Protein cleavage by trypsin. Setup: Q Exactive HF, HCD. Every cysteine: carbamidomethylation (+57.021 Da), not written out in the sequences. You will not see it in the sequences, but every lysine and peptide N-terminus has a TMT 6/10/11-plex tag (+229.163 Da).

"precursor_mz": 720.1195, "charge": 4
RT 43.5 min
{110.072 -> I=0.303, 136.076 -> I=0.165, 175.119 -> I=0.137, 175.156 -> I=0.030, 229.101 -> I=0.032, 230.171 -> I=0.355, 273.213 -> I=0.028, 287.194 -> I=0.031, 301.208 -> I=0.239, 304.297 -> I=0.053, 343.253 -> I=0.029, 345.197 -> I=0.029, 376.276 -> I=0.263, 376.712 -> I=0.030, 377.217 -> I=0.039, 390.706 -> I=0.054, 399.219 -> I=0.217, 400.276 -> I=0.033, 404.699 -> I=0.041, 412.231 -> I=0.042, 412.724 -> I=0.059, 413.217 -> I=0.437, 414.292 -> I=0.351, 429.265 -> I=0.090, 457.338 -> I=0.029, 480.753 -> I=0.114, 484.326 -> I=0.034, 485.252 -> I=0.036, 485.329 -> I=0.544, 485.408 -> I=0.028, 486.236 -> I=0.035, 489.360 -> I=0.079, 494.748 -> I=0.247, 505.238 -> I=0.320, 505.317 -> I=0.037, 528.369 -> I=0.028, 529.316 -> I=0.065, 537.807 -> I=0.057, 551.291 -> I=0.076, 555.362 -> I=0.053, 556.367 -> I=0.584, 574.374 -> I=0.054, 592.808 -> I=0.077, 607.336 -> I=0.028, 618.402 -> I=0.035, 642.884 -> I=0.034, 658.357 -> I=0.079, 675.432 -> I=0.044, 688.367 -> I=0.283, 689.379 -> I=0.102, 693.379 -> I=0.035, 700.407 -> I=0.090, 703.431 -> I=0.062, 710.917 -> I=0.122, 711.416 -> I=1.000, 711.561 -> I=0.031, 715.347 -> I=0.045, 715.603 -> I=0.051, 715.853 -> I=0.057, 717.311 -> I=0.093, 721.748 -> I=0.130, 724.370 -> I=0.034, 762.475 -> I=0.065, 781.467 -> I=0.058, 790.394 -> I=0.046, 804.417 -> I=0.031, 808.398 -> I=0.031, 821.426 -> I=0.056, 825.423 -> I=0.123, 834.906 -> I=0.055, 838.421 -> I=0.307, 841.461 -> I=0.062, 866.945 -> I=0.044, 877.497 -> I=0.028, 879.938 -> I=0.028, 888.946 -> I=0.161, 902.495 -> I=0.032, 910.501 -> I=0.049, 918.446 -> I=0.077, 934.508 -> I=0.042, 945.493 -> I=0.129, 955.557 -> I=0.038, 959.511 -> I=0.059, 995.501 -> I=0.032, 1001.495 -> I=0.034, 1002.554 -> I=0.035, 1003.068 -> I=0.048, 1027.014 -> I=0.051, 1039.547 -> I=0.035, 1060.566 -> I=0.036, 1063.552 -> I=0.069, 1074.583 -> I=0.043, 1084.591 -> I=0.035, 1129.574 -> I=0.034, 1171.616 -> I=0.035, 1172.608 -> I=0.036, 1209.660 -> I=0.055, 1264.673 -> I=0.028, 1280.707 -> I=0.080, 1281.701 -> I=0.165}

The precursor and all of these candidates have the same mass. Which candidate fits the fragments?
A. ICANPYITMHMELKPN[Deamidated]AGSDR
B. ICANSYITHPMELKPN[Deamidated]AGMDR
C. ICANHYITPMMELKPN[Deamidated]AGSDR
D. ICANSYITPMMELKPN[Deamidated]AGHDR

C
How many b and y ions match? 8 for A, 3 for B, 16 for C and 3 for D.

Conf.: 95%
Matched peaks: Imm-H (110.072), Imm-Y (136.076), y1 (175.119), tag ion (230.171), b1 (343.253), b5-NH3^2+ (404.699), b5^2+ (413.217), b6-NH3^2+ (486.236), b6^2+ (494.748), y5 (505.238), b7^2+ (551.291), b8-H2O^2+ (592.808), b4 (688.367), p-H2O^4+ (715.603), b10^2+ (715.853), y7 (717.311), y11^2+ (724.370), b5-NH3 (808.398), b5 (825.423), y13^2+ (838.421), y14-H2O^2+ (879.938), y14^2+ (888.946), y15^2+ (945.493), y16^2+ (1027.014), y8 (1074.583)